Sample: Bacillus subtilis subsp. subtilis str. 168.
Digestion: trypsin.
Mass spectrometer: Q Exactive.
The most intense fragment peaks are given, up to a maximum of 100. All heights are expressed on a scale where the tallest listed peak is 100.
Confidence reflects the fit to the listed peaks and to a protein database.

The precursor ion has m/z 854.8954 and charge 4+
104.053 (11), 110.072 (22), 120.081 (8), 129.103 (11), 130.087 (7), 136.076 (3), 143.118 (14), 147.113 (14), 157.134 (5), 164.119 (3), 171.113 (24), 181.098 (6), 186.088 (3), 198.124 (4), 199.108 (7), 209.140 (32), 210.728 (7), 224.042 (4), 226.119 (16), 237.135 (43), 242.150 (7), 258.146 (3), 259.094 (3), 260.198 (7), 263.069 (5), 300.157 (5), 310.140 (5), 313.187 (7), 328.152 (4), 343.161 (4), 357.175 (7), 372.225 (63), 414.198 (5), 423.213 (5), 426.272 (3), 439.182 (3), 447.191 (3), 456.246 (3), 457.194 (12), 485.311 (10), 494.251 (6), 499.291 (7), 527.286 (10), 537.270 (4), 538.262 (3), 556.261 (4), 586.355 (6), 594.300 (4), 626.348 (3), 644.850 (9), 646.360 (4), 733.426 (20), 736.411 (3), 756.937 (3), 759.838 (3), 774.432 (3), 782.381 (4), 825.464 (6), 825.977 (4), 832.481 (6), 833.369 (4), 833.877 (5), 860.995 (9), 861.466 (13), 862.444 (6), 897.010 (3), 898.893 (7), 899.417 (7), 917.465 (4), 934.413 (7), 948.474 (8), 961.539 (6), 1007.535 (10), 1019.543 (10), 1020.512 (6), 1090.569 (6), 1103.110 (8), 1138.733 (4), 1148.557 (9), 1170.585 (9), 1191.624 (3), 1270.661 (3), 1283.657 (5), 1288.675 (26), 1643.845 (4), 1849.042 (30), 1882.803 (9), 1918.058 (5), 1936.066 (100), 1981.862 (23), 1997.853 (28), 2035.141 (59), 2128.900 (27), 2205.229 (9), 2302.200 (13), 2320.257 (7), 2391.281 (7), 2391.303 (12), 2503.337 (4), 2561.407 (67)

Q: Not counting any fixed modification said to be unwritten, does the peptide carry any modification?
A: Yes (oxidation on M20).

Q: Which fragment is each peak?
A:
y1: 147.113
y3: 372.225
y4: 485.311
y5: 586.355
y6: 733.426
y7: 832.481
y8: 961.539
y9: 1090.569
y10: 1191.624
y11: 1288.675
y11 2+: 644.850
b2: 237.135
b3: 423.213
b4: 494.251
b15 2+: 759.838
b16 2+: 833.369
b17 2+: 898.893
b18 2+: 934.413
b19: 1981.862
b20: 2128.900
y1-H2O: 129.103
y1-NH3: 130.087
y2-NH3: 258.146
y11-H2O: 1270.661
a2: 209.140
GAG internal: 186.088
PTE-H2O internal: 310.140
PTE internal: 328.152
VNE internal: 343.161
PTEE internal: 457.194
PTEEV internal: 556.261
imm. M: 104.053
imm. H: 110.072
imm. F: 120.081
b16 2+ 13C: 833.877

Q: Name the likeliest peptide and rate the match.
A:
1. HVWAGAGSVNESGHEFMANM(ox)PTEEVFTLPQK [very strong, 98%]